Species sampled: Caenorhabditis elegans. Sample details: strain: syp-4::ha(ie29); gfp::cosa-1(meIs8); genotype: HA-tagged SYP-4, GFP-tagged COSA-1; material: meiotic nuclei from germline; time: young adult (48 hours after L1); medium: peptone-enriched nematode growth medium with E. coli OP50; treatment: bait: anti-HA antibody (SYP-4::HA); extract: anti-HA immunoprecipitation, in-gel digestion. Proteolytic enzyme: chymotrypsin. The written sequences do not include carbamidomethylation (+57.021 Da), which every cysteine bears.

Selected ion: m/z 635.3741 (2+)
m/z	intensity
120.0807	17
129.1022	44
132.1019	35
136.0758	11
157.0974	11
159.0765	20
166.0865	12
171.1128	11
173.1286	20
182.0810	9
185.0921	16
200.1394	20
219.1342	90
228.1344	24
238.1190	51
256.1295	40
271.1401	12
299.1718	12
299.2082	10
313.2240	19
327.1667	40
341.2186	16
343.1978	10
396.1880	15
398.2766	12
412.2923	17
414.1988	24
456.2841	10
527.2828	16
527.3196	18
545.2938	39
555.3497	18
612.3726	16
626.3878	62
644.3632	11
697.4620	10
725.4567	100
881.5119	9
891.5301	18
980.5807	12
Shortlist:
#1 VAKIDVVPSAASL, probability 99%
Modifications: none
Chemical formula: C57H100N14O18
Calculated mass: 1268.7340 Da
Precursor mass error: -0.3 ppm
Matched intensity: 74%
Bonds covered: 9 of 12
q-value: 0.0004
Peptide ends: one end was not made by the enzyme
Order not shown by the fragments: V1-A2, P8-A10
Peak annotations: y1 = 132.1019; internal-PS-CO = 157.0974; internal-SA = 159.0765; b2 = 171.1128; internal-PS = 185.0921; internal-AK = 200.1394; y2 = 219.1342; internal-PSA-H2O = 238.1190; internal-PSA = 256.1295; b3 = 299.2082; internal-AKI = 313.2240; internal-PSAA = 327.1667; y4-H2O = 343.1978; b4 = 412.2923; internal-PSAAS = 414.1988; internal-KIDV = 456.2841; y6-H2O = 527.2828; b5 = 527.3196; y6 = 545.2938; b6 = 626.3878; y7 = 644.3632; a7 = 697.4620; b7 = 725.4567; b9-H2O = 891.5301; b10 = 980.5807